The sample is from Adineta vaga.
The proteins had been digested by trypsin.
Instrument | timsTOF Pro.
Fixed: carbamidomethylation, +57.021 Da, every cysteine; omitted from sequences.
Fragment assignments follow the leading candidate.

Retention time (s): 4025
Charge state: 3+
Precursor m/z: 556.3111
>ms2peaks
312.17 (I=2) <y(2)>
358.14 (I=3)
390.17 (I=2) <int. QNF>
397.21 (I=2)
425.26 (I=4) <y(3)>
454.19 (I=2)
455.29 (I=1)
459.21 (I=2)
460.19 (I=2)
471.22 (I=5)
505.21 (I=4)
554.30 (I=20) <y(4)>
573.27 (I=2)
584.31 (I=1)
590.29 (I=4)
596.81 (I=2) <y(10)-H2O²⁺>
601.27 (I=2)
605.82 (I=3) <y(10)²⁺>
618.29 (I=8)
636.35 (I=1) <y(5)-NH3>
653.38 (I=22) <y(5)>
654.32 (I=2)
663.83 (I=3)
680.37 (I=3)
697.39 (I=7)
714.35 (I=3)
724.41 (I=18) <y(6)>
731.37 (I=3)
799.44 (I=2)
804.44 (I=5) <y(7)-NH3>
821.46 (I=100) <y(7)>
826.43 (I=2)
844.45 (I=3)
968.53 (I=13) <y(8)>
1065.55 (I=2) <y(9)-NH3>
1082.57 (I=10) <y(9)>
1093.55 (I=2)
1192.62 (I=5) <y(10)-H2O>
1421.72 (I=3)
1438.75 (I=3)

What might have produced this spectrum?
LLTEQNFPAVEIHR, 90%

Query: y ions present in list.
y2, y3, y4, y5, y6, y7, y8, y9 and y10.

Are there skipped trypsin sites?
It has none.